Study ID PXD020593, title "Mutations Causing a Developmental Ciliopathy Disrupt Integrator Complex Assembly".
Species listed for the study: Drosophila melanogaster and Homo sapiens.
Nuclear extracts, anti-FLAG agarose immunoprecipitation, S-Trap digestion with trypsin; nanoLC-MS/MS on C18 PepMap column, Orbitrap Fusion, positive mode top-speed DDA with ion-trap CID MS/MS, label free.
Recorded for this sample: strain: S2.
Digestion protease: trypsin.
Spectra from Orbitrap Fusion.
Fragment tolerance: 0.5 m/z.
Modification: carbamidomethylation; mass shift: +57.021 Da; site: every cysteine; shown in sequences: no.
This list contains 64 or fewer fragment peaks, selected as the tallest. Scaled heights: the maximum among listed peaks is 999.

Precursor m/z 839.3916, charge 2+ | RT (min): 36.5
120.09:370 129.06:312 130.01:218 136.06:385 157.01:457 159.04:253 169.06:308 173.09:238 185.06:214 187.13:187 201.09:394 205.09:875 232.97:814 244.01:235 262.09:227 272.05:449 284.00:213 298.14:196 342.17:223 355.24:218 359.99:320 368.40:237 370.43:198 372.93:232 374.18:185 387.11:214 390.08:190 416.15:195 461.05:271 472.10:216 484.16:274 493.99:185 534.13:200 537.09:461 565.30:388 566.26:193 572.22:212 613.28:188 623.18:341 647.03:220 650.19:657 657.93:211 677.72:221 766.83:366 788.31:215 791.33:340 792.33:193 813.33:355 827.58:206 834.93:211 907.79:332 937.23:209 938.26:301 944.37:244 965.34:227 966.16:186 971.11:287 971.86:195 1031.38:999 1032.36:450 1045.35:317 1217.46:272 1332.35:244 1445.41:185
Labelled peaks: 262.09 y_2 +SR, 390.08 y_3 +Q, 537.09 y_4 +F, 650.19 y_5 +L, 813.33 y_6 +Y, 944.37 y_7 +M, 1031.38 y_8 +S, 1217.46 y_9 +W, 1332.35 y_10 +D, 232.97 b_2 +TM, 461.05 b_4 +LD, 647.03 b_5 +W, 157.01 y_1-H2O, 244.01 y_2-H2O, 205.09 a_2, 120.09 imm. F, 136.06 imm. Y, 159.04 imm. W, 1032.36 y_8 iso1
Suggested sequence: TMLDWSMYLFQSR (99%)
Mods: none | Error: -0.3 ppm | Cleavages seen: 10 of 12 | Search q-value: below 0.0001